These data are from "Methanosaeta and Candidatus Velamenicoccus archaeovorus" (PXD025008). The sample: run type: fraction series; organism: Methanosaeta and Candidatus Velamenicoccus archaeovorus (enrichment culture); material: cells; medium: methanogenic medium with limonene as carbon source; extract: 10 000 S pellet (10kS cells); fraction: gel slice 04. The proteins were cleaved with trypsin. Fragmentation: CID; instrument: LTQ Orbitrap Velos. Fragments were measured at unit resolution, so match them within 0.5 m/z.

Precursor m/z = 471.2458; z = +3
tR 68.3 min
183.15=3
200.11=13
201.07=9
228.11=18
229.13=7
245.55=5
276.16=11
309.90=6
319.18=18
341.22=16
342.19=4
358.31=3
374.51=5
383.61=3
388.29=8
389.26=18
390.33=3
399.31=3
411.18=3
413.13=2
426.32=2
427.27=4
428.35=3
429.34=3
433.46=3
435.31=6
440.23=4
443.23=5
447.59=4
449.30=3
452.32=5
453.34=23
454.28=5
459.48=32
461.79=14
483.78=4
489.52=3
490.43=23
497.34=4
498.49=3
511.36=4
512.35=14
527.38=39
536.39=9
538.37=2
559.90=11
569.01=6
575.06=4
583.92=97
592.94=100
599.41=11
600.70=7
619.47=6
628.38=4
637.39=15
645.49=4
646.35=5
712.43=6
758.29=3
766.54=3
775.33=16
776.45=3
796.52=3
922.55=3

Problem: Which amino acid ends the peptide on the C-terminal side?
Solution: Arginine, written R.

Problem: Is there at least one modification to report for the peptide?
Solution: No modifications to list.

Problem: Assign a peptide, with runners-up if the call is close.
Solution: NLISSMEFTLTR
Est. probability: 0.99

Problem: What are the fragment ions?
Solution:
200.11,a2
228.11,b2
276.16,y2
319.18,y5^2
341.22,b3
389.26,y3
390.33,y3+i
411.18,b4-NH3
449.30,y7^2
461.79,b8^2
490.43,y4
512.35,b9^2
527.38,y9-H2O^2
536.39,y9^2
559.90,b10-H2O^2
583.92,y10-H2O^2
592.94,y10^2
637.39,y5
646.35,b6
766.54,y6
775.33,b7
776.45,b7+i
922.55,b8

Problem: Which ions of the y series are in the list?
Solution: y2, y3, y4, y5, y6, y7, y9 and y10.

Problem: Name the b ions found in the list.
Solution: b2, b3, b6, b7, b8 and b9.

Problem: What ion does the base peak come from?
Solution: m/z 592.94 is labelled y10^2, which refers to the last 10 residues (ISSMEFTLTR), charge 2+.